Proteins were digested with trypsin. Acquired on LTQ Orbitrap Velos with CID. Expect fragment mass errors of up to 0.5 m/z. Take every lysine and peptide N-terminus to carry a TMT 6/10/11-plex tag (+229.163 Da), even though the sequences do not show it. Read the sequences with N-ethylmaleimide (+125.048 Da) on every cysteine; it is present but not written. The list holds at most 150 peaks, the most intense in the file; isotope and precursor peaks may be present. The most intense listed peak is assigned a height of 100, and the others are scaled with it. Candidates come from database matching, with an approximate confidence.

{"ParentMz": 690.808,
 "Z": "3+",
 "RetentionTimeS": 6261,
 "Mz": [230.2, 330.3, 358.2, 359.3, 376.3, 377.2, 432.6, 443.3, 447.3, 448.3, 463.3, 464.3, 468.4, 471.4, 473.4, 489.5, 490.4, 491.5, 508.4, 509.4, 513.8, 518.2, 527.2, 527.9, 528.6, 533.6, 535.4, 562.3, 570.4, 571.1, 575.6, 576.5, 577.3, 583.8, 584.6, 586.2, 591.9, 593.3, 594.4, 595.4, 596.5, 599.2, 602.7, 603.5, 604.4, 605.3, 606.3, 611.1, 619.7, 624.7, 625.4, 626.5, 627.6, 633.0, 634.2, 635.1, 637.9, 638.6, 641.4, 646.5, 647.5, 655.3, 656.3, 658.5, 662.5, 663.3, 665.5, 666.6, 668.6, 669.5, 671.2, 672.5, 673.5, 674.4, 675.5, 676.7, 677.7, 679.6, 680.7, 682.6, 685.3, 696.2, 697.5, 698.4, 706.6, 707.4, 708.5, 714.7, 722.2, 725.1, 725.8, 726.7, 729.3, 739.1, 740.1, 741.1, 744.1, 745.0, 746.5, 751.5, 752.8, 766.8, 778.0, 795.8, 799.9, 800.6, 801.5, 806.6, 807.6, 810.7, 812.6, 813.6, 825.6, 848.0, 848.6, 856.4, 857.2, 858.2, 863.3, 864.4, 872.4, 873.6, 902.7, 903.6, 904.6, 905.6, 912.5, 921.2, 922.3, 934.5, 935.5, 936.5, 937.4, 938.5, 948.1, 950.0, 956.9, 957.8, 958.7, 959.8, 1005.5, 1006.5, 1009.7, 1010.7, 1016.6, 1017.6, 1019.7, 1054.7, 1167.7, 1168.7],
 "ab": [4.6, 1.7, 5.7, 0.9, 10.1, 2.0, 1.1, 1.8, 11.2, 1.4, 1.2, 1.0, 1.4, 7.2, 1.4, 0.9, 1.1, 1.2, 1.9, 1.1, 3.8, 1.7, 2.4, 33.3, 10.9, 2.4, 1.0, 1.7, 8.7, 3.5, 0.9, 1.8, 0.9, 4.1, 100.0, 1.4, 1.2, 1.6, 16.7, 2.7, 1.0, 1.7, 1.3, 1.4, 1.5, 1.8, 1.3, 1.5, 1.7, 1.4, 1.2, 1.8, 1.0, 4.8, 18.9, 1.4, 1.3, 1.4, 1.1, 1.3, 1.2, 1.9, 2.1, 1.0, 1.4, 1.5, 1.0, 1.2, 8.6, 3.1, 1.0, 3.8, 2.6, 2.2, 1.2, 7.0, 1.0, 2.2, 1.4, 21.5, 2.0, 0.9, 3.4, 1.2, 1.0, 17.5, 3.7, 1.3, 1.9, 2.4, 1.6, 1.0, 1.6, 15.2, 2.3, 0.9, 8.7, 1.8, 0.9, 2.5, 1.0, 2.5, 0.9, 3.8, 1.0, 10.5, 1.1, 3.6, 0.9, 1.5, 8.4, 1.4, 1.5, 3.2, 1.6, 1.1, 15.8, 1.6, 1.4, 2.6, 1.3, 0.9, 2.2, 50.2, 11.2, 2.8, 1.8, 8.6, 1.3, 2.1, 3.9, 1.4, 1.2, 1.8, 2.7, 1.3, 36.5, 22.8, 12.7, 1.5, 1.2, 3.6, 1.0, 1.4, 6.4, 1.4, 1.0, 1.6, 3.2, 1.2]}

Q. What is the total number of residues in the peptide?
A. 12 residues.

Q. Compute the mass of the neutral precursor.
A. 2069.402 Da, calculated as (m/z − 1.00728) × 3.

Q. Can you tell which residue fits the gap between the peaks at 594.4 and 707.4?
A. The distance between the peaks is 113.0, which fits the residue mass of leucine or isoleucine (L/I), 113.1.

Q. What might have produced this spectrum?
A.
1. QLILKLPVIFAK (prob. 0.99)

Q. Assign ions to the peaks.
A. b6^2 at 584.6; y6 at 903.6; b5^2 at 527.9; b8^2 at 682.6; y4 at 707.4; y3 at 594.4; y11^2 at 857.2; b9^2 at 739.1; y2 at 447.3; y6 13C at 904.6; y10^2 at 800.6; y1 at 376.3; y9^2 at 744.1; b10^2 at 812.6; b2 at 471.4; y7 at 1016.6; b1 at 358.2; b7^2 at 633.0; y4 13C at 708.5; y5 at 806.6; b4 at 697.5; b6 at 1167.7; y3 13C at 595.4; y1 13C at 377.2; y7 13C at 1017.6; y2 13C at 448.3; b4 13C at 698.4; b6 13C at 1168.7; b1 13C at 359.3; y5 13C at 807.6

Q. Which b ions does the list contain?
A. b1, b2, b4, b5, b6, b7, b8, b9 and b10.

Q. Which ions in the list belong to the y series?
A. y1, y2, y3, y4, y5, y6, y7, y9, y10 and y11.

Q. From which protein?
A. EH domain-containing protein 2 (Ehd2, Q8BH64), residues 330 to 341.

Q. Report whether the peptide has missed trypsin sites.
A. 1, C-terminal to K5.